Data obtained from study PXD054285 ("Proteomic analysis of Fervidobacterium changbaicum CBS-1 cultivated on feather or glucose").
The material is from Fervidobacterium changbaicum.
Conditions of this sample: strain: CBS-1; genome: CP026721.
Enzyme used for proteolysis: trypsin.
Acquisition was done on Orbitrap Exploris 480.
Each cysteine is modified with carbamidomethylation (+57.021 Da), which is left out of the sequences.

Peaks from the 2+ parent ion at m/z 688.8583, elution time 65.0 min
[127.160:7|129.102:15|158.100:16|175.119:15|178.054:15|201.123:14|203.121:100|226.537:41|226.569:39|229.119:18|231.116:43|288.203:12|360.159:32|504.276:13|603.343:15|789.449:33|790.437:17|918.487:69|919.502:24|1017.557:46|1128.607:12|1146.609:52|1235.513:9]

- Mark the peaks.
  175.119 (y1), 288.203 (y2), 504.276 (y4), 603.343 (y5), 789.449 (y7), 918.487 (y8), 1017.557 (y9), 1146.609 (y10), 231.116 (b2), 360.159 (b3), 203.121 (a2), 201.123 (int(VE-28)), 229.119 (int(VE))

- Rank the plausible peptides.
  MVEVEVSVSEIR 0.99

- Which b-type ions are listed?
  b2 and b3.

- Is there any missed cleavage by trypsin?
  No missed sites.